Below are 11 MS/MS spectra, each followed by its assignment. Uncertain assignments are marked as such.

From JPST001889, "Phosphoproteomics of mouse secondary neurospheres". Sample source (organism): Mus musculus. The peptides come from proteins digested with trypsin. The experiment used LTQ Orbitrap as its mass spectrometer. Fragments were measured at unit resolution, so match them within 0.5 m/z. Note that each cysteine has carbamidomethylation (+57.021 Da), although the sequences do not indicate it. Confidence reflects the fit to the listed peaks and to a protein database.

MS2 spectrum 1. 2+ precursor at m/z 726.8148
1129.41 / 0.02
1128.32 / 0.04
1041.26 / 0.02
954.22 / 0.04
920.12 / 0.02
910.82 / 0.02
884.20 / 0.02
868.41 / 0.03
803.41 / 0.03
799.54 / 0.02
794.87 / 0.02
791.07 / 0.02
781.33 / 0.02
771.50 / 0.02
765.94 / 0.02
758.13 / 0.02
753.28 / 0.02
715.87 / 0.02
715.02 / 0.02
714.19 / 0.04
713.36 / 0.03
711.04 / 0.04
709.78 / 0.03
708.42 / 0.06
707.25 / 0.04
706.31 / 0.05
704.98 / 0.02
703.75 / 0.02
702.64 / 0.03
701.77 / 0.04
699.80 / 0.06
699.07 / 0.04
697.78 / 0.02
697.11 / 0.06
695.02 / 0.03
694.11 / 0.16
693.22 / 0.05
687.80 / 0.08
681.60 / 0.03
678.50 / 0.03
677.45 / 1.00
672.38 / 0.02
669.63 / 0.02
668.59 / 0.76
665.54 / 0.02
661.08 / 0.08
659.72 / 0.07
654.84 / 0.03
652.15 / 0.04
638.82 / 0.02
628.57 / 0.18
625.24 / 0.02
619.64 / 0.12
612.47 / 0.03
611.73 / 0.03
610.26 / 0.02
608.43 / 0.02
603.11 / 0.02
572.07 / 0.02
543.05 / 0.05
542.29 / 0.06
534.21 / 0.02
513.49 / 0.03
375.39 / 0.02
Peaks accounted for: 542.29: y4, 954.22: y8, 1041.26: y9 +S, 1128.32: y10 +S, 694.11: a7, 661.08: b12²⁺ or y12-H2O²⁺, 677.45: parent-H3PO4²⁺, 1129.41: y10 iso1
Likeliest peptide: LPISSGS(+79.97)TSS(+79.97)SRI picked at isotope +1 (prob. 30%); LPISSGS(+79.97)TSSS(+79.97)RI picked at isotope +1 (prob. 10%); LPISSGST(+79.97)SS(+79.97)SRI picked at isotope +1 (prob. 10%); LPISS(+79.97)GSTSS(+79.97)SRI picked at isotope +1 (prob. 5%); something unlisted (prob. 45%)
The site of the modification is ambiguous.

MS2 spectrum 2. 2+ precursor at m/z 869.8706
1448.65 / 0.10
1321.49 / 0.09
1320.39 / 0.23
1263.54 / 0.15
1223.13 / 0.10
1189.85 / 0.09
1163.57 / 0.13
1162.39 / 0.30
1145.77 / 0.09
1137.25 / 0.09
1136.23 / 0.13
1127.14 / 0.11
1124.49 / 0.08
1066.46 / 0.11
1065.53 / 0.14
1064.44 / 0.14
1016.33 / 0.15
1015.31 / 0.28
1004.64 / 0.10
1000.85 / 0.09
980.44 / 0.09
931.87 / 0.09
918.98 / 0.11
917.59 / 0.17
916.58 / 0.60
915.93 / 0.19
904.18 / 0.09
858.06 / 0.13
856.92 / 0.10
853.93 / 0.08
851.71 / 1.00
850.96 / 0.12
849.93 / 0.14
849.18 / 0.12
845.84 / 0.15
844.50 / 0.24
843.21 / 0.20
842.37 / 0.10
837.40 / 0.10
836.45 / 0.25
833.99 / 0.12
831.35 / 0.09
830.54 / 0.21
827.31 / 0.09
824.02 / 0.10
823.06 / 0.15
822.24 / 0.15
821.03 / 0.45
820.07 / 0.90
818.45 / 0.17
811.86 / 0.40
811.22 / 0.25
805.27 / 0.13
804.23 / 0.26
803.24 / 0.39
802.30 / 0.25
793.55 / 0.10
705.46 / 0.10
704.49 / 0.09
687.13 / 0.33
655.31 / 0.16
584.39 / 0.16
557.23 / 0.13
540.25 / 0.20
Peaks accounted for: 655.31: y5, 802.30: y6 +F, 916.58: y7 +N, 1015.31: y8 +V, 1162.39: y9 +F, 1263.54: y10 +T, 1320.39: y11 +G, 1448.65: y13 +GA, 557.23: y5-H3PO4, 818.45: y7-H3PO4, 1064.44: y9-H3PO4, 820.07: parent-H3PO4²⁺, 917.59: y7 iso1, 1016.33: y8 iso1, 1163.57: y9 iso1
Likeliest peptide: ECGAGTFVNFAS(+79.97)LER picked at isotope +1 (prob. 99%)
Formula: C71H109N20O27PS
Calculated monoisotopic mass: 1736.7229 Da

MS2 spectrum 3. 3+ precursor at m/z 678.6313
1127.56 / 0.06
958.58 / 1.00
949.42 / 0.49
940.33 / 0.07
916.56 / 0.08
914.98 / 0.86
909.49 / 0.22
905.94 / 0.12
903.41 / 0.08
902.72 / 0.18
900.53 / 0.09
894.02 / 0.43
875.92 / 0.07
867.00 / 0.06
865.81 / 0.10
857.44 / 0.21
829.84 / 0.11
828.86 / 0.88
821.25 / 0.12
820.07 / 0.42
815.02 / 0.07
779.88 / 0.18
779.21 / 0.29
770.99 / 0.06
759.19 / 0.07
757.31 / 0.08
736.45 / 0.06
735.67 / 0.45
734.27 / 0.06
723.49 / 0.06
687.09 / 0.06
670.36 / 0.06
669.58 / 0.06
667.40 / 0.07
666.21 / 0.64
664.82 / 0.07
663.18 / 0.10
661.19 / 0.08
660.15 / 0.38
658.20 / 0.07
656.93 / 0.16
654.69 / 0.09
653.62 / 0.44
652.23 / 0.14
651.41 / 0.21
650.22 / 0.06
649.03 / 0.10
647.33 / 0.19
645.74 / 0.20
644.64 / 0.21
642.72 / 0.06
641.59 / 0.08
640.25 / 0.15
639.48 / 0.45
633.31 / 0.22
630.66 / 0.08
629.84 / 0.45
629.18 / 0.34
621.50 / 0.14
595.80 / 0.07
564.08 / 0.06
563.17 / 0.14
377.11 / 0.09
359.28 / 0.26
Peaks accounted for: 377.11: y4, 563.17: y6 +SV, 902.72: y16²⁺, 1127.56: b9, 735.67: b12²⁺ +DLD, 779.21: b13²⁺ +S, 828.86: b14²⁺ +V, 857.44: b15²⁺ +G, 914.98: b16²⁺ +D, 958.58: b17²⁺ +S, 687.09: b12-H3PO4²⁺, 820.07: b14-H2O²⁺, 865.81: b16-H3PO4²⁺, 905.94: b16-H2O²⁺, 909.49: b17-H3PO4²⁺, 949.42: b17-H2O²⁺, 564.08: y6 iso1
Likeliest peptide: DLYRPLS(+79.97)SDDLDSVGDSV picked at isotope +1 (prob. 65%); DLYRPLSS(+79.97)DDLDSVGDSV picked at isotope +1 (prob. 30%)
The site of the modification is ambiguous.
Protein match: Isoform 2 of Serine/threonine-protein kinase DCLK1 (Dclk1, Q9JLM8-2)
Residues: 346-363
Taxon: Mus musculus

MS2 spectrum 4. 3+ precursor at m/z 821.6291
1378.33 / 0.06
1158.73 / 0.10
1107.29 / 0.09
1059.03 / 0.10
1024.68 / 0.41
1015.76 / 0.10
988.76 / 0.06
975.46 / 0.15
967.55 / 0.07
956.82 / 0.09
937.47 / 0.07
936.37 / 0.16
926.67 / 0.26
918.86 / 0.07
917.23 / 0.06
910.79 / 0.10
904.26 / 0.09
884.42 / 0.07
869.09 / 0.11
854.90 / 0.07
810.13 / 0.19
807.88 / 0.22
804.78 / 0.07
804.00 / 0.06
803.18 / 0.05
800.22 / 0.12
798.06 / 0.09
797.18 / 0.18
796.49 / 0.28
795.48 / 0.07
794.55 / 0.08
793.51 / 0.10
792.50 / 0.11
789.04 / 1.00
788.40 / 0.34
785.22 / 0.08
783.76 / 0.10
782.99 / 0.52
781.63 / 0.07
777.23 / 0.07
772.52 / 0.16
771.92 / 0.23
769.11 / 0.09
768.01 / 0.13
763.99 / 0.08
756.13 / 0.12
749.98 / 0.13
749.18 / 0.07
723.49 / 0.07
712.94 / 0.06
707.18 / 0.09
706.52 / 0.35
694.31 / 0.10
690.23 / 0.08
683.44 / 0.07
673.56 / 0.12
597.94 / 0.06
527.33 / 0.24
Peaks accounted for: 527.33: y5, 694.31: y6 +S(+79.97), 936.37: y9 +GGQ, 869.09: y16²⁺, 926.67: y17²⁺ +D, 1024.68: y19²⁺ +PV, 683.44: y19³⁺, 763.99: b13²⁺, 792.50: b14²⁺ +G, 1158.73: b21²⁺, 1059.03: y20-H3PO4²⁺, 706.52: y20-H3PO4³⁺, 1107.29: b9-H2O, 690.23: b12-H2O²⁺, 771.92: b15-H3PO4²⁺, 789.04: parent-H3PO4³⁺, 937.47: y9 iso1
Likeliest peptide: CSS(+79.97)PVDM(+15.99)DHSNAEGGQS(+79.97)PGPEK picked at isotope +1 (prob. 80%); CS(+79.97)SPVDM(+15.99)DHSNAEGGQS(+79.97)PGPEK picked at isotope +1 (prob. 15%)
The site of the modification is ambiguous.
Protein match: Serine/threonine-protein phosphatase 6 regulatory subunit 2 (Ppp6r2, Q8R3Q2)
Residues: 744-765
Taxon: Mus musculus

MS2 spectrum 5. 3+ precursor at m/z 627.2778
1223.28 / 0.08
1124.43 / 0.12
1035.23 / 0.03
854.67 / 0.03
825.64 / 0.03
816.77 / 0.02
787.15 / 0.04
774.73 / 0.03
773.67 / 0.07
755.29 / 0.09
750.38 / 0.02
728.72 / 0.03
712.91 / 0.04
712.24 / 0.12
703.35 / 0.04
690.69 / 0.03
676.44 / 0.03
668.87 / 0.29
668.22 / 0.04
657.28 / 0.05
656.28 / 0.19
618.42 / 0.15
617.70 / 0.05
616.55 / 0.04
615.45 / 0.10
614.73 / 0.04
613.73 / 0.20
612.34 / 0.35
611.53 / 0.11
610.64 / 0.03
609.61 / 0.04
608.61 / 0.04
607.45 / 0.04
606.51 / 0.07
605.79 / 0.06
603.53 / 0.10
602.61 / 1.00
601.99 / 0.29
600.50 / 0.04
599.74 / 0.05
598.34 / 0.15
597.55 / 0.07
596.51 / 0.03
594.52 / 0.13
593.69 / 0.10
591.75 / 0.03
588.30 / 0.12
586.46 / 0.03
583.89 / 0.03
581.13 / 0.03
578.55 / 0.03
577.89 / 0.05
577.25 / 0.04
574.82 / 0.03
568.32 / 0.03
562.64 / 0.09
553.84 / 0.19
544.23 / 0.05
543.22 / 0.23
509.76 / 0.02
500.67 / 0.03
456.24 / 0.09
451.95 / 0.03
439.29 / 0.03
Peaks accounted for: 456.24: y4, 543.22: y5 +S, 656.28: y6 +I, 755.29: y7 +V, 1124.43: b11, 562.64: b11²⁺, 612.34: b12²⁺ +V, 668.87: b13²⁺ +I, 712.24: b14²⁺ +S, 553.84: b11-H2O²⁺, 594.52: parent-H3PO4³⁺, 544.23: y5 iso1, 657.28: y6 iso1
Likeliest peptide: LPATS(+79.97)AESESAVISNGEH picked at isotope +1 (prob. 45%); LPAT(+79.97)SAESESAVISNGEH picked at isotope +1 (prob. 30%); LPATSAES(+79.97)ESAVISNGEH picked at isotope +1 (prob. 15%); LPATSAESES(+79.97)AVISNGEH picked at isotope +1 (prob. 5%)
The site of the modification is ambiguous.
Protein match: Hydroxymethylglutaryl-CoA synthase, cytoplasmic (Hmgcs1, Q8JZK9)
Residues: 503-520
Taxon: Mus musculus

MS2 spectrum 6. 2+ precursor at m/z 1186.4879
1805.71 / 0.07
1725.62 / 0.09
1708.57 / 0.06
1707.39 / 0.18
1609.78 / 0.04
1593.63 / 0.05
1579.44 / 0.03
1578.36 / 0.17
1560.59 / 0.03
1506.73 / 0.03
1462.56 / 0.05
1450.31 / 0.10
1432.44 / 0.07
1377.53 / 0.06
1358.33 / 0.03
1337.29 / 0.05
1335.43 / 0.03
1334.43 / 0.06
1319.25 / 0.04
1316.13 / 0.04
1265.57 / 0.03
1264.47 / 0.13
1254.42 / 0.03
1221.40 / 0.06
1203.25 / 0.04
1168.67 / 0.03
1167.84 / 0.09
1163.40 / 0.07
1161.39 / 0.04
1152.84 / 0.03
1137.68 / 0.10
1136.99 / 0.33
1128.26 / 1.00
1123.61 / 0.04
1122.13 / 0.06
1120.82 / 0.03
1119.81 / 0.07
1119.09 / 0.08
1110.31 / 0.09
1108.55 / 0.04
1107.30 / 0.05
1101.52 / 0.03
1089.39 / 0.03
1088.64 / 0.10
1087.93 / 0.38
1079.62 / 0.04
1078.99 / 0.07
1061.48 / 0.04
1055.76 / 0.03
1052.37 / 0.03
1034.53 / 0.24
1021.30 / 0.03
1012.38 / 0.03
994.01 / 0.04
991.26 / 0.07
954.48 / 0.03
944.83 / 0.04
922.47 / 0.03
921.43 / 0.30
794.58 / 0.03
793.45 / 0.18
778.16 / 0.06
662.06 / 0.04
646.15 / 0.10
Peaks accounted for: 646.15: y6, 793.45: y7 +F, 921.43: y8 +K, 1034.53: y9 +L, 1163.40: y10 +E, 1264.47: y11 +T, 1377.53: y12 +I, 1506.73: y13 +E, 1593.63: y14 +S, 778.16: b7, 994.01: b9 +SE, 1107.30: b10 +I, 1337.29: b12 +TE, 1450.31: b13 +L, 1578.36: b14 +K, 1725.62: b15 +F, 1021.30: y18-H3PO4²⁺, 1110.31: b11-H3PO4, 1319.25: b12-H2O, 1432.44: b13-H2O, 1707.39: b15-H2O, 1136.99: parent-H3PO4²⁺, 794.58: y7 iso1, 922.47: y8 iso1, 1265.57: y11 iso1, 1579.44: b14 iso1
Likeliest peptide: SGSS(+79.97)S(+79.97)PDSEITELKFPSISQD picked at isotope +1 (prob. 60%); SGS(+79.97)SS(+79.97)PDSEITELKFPSISQD picked at isotope +1 (prob. 20%); SGS(+79.97)S(+79.97)SPDSEITELKFPSISQD picked at isotope +1 (prob. 10%)
The site of the modification is ambiguous.
Protein match: CTP synthase 1 (Ctps1, P70698)
Residues: 571-591
Taxon: Mus musculus

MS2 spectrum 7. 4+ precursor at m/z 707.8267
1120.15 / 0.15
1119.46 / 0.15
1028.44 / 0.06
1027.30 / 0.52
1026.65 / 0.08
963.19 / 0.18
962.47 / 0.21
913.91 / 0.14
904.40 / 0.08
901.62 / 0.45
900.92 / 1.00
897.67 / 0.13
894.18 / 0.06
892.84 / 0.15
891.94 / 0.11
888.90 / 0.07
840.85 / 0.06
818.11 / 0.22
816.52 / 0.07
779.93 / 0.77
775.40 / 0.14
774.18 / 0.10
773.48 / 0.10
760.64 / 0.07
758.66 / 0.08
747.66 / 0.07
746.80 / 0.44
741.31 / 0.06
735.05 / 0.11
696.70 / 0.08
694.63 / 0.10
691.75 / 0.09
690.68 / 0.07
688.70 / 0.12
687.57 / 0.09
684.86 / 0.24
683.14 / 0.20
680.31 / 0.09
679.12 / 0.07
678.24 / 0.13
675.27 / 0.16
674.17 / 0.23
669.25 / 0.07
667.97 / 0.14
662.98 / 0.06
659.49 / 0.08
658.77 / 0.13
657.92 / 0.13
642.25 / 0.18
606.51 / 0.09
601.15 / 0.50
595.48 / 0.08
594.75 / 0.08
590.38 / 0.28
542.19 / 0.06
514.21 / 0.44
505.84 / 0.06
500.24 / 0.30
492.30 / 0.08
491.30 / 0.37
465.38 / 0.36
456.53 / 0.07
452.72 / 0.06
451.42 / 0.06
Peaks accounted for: 491.30: y5, 590.38: y6 +V, 775.40: y8 +GQ, 904.40: y9 +E, 452.72: y9²⁺, 900.92: y17²⁺, 601.15: y17³⁺, 962.47: b17²⁺, 642.25: b17³⁺, 1119.46: b20²⁺ +EGQ, 746.80: b20³⁺, 779.93: b21³⁺ +V, 816.52: b8-H3PO4, 465.38: b9-H3PO4²⁺, 514.21: b9²⁺ or b10-H3PO4²⁺, 1027.30: b9 or b18²⁺, 683.14: parent-H3PO4⁴⁺, 492.30: y5 iso1
Likeliest peptide: NKFGS(+79.97)ADNIPNLKDSLEEGQVDDGGK picked at isotope +1 (prob. 90%)
Formula: C115H184N33O48P
Calculated monoisotopic mass: 2826.2709 Da
Protein match: Transmembrane and coiled-coil domains protein 1 (Tmcc1, Q69ZZ6)
Residues: 374-399
Taxon: Mus musculus

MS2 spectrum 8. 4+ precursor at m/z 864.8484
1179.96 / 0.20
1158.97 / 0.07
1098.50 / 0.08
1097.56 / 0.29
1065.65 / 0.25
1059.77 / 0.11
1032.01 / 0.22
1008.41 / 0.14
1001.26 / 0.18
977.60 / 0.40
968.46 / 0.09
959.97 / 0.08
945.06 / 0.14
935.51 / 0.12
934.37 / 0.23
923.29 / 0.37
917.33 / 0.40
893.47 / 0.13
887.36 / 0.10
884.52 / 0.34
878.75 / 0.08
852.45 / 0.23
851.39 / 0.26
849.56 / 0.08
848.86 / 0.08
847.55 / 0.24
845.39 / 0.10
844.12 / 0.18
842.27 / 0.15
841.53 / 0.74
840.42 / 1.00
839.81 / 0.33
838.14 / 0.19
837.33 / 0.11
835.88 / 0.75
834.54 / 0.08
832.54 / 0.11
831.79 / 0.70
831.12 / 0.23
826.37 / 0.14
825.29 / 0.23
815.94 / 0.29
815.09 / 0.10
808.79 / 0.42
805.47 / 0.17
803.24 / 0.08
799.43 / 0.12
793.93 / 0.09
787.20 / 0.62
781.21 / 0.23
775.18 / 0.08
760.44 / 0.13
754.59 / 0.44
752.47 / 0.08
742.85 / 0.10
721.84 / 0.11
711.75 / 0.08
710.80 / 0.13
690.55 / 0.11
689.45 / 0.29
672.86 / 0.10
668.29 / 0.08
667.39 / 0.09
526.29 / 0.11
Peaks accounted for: 526.29: y4, 689.45: y5 +Y, 760.44: y6 +A, 847.55: y7 +S, 934.37: y8 +S, 1097.56: y9 +Y, 1008.41: b15²⁺, 1179.96: b18²⁺ +NTQ, 787.20: b18³⁺, 923.29: b22³⁺, 977.60: b23³⁺ +Y, 968.46: b7-H2O, 742.85: b12-H3PO4²⁺, 754.59: b18-H3PO4³⁺, 1065.65: b16²⁺ or b25³⁺, 840.42: parent-H3PO4⁴⁺, 690.55: y5 iso1, 935.51: y8 iso1, 1098.50: y9 iso1
Likeliest peptide: RSRS(+79.97)HS(+79.97)DNDRPNCSWNTQYSSAYYTSR picked at isotope +1 (prob. 10%); RS(+79.97)RS(+79.97)HSDNDRPNCSWNTQYSSAYYTSR picked at isotope +1 (prob. 10%); RS(+79.97)RSHS(+79.97)DNDRPNCSWNTQYSSAYYTSR picked at isotope +1 (prob. 10%); RSRS(+79.97)HSDNDRPNCS(+79.97)WNTQYSSAYYTSR picked at isotope +1 (prob. 10%); something unlisted (prob. 60%)
The site of the modification is ambiguous.

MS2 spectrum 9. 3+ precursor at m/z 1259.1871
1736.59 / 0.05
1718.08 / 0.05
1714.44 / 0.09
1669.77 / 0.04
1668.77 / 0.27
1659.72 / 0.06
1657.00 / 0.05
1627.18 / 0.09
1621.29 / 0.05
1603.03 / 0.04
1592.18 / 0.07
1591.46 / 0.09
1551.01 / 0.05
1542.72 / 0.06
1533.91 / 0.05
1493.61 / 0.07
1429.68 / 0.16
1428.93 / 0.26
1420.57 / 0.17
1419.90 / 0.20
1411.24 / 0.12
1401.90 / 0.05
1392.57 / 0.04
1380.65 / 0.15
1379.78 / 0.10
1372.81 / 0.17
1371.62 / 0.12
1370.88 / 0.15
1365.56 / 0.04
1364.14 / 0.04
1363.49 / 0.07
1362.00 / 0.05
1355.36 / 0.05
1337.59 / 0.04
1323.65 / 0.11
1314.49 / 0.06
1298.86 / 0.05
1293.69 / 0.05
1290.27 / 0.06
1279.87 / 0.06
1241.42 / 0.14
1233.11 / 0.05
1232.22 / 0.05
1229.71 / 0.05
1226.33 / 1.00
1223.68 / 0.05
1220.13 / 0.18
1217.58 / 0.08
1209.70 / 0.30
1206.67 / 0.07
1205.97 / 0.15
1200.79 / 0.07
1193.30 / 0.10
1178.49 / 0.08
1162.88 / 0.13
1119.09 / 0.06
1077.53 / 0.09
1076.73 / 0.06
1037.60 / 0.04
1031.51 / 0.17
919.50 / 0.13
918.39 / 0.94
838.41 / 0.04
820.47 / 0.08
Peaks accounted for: 918.39: y8, 1031.51: y9 +L, 1178.49: y10 +F, 1293.69: y11 +D, 1077.53: y18²⁺, 1162.88: y20²⁺ +GL, 1205.97: y21²⁺ +S, 1714.44: y29²⁺, 1217.58: b10, 1736.59: b15, 1241.42: b21²⁺, 1372.81: b23²⁺ +DF, 1627.18: b28²⁺, 820.47: y8-H3PO4, 1493.61: y26-H3PO4²⁺, 1323.65: b23-H3PO4²⁺, 1668.77: b29-H3PO4²⁺, 1428.93: b25-H3PO4²⁺ or b24²⁺, 1226.33: parent-H3PO4³⁺, 919.50: y8 iso1
Likeliest peptide: FTVDLDS(+79.97)DEDFSGLDEKDEDEDFLPLDAT(+79.97)PPK picked at isotope +1 (prob. 90%)
Formula: C158H234N34O69P2
Calculated monoisotopic mass: 3773.5322 Da
Protein match: DNA topoisomerase 2-alpha (Top2a, Q01320)
Residues: 1322-1353
Taxon: Mus musculus

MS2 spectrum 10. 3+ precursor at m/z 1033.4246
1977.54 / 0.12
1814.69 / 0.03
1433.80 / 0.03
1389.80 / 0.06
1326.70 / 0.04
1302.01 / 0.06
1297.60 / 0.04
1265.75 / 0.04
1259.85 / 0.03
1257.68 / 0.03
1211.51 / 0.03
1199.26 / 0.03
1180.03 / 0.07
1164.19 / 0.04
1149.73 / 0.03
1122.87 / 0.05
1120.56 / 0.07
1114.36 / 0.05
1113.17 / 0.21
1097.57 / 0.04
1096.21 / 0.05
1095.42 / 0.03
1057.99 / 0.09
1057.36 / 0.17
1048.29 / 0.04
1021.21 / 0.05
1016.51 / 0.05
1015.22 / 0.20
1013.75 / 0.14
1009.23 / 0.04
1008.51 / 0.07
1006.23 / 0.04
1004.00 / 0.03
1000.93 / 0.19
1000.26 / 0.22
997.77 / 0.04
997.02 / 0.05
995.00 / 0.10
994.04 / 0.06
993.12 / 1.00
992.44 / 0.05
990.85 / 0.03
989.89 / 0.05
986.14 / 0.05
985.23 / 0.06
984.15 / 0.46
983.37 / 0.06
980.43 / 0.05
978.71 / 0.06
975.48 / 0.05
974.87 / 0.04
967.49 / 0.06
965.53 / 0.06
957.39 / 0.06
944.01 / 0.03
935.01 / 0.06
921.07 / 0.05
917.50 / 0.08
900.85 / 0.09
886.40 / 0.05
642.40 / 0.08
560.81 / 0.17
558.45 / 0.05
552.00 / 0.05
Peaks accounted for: 560.81: y11²⁺, 642.40: y12²⁺ +Y, 900.85: y17²⁺, 993.12: y19²⁺ +PS, 1057.36: y20²⁺ +E, 1122.87: y21²⁺ +M, 1180.03: y22²⁺ +N, 1302.01: y24²⁺ +DE, 984.15: b8, 1113.17: b9 +E, 1814.69: b16, 1977.54: b17 +Y, 1389.80: b25²⁺, 1006.23: y10-NH3, 1008.51: y20-H3PO4²⁺, 1015.22: b9-H3PO4, 1096.21: b9-NH3, 1199.26: b11-H3PO4, 1000.26: parent-H3PO4³⁺, 985.23: b8 iso1, 1114.36: b9 iso1
Likeliest peptide: TIS(+79.97)IDENMEPSPTGDFYPSPNS(+79.97)PAAGSR picked at isotope +1 (prob. 50%); T(+79.97)ISIDENMEPSPTGDFYPSPNS(+79.97)PAAGSR picked at isotope +1 (prob. 15%); TIS(+79.97)IDENMEPSPTGDFYPS(+79.97)PNSPAAGSR picked at isotope +1 (prob. 10%); something unlisted (prob. 25%)
The site of the modification is ambiguous.

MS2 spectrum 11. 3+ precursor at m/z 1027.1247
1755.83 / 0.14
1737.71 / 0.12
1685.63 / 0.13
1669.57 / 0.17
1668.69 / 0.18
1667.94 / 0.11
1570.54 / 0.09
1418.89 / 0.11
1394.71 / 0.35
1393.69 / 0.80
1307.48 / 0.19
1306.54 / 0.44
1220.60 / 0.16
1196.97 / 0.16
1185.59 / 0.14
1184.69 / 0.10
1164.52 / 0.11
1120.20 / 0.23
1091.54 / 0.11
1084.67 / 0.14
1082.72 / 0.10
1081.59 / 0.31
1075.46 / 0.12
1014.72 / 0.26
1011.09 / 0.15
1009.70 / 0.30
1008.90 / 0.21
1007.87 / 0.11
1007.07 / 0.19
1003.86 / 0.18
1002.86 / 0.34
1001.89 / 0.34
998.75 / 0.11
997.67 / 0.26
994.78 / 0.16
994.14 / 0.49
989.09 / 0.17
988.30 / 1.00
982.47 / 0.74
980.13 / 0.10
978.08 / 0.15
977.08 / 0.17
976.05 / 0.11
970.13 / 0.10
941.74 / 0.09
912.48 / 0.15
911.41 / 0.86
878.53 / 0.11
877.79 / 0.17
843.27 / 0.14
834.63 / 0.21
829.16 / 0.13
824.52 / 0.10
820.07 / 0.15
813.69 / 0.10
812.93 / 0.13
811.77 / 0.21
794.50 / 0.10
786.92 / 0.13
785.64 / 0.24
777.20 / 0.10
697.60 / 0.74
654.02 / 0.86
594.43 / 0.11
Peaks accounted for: 594.43: y6, 824.52: y8 +DD, 911.41: y9 +S, 1081.59: y11 +GI, 1306.54: y13 +PQ, 654.02: y13²⁺, 1393.69: y14 +S, 811.77: y16²⁺ +DI, 1014.72: b9, 786.92: b13²⁺, 1685.63: b14 +I, 1084.67: b19²⁺, 1185.59: b21²⁺ +SD, 997.67: b9-NH3, 1164.52: b10-NH3, 834.63: b14-H2O²⁺, 697.60: y14²⁺ or b6, 794.50: b7-H2O or b14-H3PO4²⁺, 994.14: parent-H3PO4³⁺, 912.48: y9 iso1, 998.75: b9-NH3 iso1, 1082.72: y11 iso1, 1307.48: y13 iso1, 1394.71: y14 iso1
Likeliest peptide: QLVNNKDTTS(+79.97)FEDISPQGISDDSSTGSR picked at isotope +1 (prob. 60%); QLVNNKDT(+79.97)TSFEDISPQGISDDSSTGSR picked at isotope +1 (prob. 15%); QLVNNKDTT(+79.97)SFEDISPQGISDDSSTGSR picked at isotope +1 (prob. 10%)
The site of the modification is ambiguous.